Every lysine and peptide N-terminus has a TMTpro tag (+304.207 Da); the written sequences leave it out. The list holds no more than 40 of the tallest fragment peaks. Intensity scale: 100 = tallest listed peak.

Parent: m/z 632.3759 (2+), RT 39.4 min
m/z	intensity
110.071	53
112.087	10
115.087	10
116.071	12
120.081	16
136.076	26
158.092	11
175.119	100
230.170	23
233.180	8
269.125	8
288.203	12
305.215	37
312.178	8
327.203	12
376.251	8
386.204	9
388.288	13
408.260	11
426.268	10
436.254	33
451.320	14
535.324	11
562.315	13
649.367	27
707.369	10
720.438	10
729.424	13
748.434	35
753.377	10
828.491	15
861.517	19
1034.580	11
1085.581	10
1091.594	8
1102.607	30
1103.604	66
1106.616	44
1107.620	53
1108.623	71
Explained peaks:
175.119: y1
729.424: y7
828.491: y8
436.254: b1
535.324: b2
649.367: b4
748.434: b5
861.517: b6
158.092: y1-NH3
386.204: y3-NH3
408.260: a1
720.438: a5
327.203: GGVL internal
112.087: imm R-NH3
305.215: whole tag
Proposed sequence: MVGGVLVER (prob. 0.99)
Elemental formula: C49[13C]7H99N13[15N]2O15S
Calculated mass: 1262.7341 Da
From protein: Prefoldin subunit 2 (PFDN2, Q9UHV9)
Species: Homo sapiens
Order not fixed by the main ion series: V7-E8

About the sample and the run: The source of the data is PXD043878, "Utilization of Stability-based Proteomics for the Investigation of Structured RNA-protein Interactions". Species: Homo sapiens. Sample details: strain: LNCaP; material: nuclear lysate. Digestion was done with trypsin. The instrument in this experiment was Orbitrap Exploris 480; ions were fragmented by HCD.